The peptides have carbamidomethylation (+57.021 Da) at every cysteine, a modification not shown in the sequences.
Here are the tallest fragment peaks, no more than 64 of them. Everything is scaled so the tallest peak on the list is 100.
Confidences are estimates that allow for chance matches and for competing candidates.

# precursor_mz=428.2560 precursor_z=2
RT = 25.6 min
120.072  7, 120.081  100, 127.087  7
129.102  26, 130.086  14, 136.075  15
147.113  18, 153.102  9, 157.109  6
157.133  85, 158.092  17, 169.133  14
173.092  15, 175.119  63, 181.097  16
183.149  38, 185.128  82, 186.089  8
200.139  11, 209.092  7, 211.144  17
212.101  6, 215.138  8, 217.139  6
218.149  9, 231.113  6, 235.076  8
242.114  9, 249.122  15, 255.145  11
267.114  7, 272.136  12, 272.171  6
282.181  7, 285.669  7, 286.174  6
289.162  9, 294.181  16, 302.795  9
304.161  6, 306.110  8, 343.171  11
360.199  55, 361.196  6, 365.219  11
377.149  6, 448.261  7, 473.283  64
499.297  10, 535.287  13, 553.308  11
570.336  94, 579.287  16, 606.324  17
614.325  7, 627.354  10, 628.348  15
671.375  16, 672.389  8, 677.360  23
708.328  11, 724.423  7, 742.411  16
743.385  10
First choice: IATPLANR
Confidence: 99%
Modified residues: none | Calculated mass: 854.4974 Da | Precursor error: +0.1 ppm | Matched intensity: 52% | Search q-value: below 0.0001 | From protein: Secreted 5'-nucleotidase (PMI0047, B4F2Y3)
Peak assignments: 175.119 = y1 | 289.162 = y2 | 360.199 = y3 | 473.283 = y4 | 570.336 = y5 | 285.669 = y5++ | 185.128 = b2 | 286.174 = b3 | 157.109 = y1-H2O | 158.092 = y1-NH3 | 272.136 = y2-NH3 | 343.171 = y3-NH3 | 553.308 = y5-NH3 | 365.219 = b4-H2O | 157.133 = a2 | 173.092 = int. AT | 183.149 = int. PL-CO | 186.089 = int. AN | 211.144 = int. PL | 282.181 = int. PLA

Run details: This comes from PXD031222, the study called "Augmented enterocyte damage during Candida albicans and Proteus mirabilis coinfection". Species listed for the study: Candida albicans and Proteus mirabilis HI4320. The study asks why coinfection of enterocytes with Candida albicans and Proteus mirabilis causes more host cell damage than either microbe alone. For proteomics, P. mirabilis was grown in plain cell culture medium (KBM) or in Candida-conditioned KBM (CCM) for 5 h. Bacterial pellets (proteome) and supernatants (secretome) were analysed to compare hemolysin HpmA abundance. Proteolysis was carried out with trypsin. Spectrometer: Q Exactive HF.